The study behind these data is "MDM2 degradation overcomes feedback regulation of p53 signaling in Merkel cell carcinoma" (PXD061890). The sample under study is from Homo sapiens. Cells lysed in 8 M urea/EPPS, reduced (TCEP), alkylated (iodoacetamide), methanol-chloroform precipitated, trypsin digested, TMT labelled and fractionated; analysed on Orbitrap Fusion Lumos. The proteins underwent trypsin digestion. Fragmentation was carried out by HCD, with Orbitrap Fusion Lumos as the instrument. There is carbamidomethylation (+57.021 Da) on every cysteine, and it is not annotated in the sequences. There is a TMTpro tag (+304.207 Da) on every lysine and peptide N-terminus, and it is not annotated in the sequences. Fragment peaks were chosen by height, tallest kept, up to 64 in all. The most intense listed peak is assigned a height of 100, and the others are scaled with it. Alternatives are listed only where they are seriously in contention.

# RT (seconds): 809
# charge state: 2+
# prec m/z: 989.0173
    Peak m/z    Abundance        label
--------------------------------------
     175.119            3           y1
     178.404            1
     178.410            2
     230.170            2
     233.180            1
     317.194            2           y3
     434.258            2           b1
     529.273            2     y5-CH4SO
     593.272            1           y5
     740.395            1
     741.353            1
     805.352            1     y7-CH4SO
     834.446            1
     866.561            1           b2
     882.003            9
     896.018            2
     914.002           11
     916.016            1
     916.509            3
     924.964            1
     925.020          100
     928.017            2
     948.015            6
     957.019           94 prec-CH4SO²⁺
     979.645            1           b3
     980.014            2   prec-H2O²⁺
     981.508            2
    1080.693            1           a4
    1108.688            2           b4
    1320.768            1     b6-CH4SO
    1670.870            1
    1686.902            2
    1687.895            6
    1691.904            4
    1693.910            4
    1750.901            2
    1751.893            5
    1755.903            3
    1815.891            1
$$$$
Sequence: EKLEM[Oxidation]EM[Oxidation]EAAR (prob. 90%)
Modified residues: oxidation on M5 and oxidation on M7
Theoretical neutral mass: 1976.0204 Da
Backbone bonds with an ion: 7 of 10
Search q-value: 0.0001
From protein: Non-POU domain-containing octamer-binding protein (NONO, Q15233)
Position in protein: 294-304
Taxon: Homo sapiens